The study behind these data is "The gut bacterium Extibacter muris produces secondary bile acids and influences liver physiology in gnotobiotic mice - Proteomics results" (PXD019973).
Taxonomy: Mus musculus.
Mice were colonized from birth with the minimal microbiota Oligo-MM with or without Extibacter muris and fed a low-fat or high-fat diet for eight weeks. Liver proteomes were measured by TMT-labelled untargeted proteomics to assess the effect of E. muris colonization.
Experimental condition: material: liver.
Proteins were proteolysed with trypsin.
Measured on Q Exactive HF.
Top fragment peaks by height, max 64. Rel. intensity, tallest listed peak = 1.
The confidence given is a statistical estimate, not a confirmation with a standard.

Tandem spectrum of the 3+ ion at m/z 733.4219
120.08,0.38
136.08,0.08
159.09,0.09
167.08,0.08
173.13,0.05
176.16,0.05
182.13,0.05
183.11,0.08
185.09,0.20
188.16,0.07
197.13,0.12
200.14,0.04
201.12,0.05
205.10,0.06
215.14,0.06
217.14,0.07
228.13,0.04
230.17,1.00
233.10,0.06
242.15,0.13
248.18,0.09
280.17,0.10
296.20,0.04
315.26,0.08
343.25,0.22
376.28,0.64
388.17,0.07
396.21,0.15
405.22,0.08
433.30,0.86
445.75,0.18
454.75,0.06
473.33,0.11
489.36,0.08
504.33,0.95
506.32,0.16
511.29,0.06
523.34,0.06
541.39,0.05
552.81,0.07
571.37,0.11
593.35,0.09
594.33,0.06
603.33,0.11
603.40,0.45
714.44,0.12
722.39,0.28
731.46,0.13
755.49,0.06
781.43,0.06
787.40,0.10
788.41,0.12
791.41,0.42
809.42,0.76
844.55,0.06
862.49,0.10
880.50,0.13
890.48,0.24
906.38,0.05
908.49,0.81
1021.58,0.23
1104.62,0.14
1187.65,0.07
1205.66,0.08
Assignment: (tmt)-LYSESVLTTMLQVAGK(tmt) (99%)
Error: +0.2 ppm; Matched intensity: 73%; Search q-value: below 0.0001; Species: Mus musculus; Neutral mass: 2197.244 Da; Order not fixed by the main ion series: T8-M10
Fragment matches: 136.08 immonium Y, 197.13 internal LT-H2O, 200.14 internal QV-CO, 205.10 internal TM-CO, 215.14 internal LT, 228.13 internal QV, 230.17 cleaved tag, 233.10 internal TM, 242.15 internal LQ, 315.26 a1, 343.25 b1, 376.28 y1, 433.30 y2, 504.33 y3, 506.32 b2, 593.35 b3, 603.40 y4, 714.44 y5-NH3, 722.39 b4, 731.46 y5, 781.43 a5, 791.41 b5-H2O, 809.42 b5, 844.55 y6, 880.50 a6, 890.48 b6-H2O, 908.49 b6, 1021.58 b7, 1104.62 b8-H2O, 1205.66 b9-H2O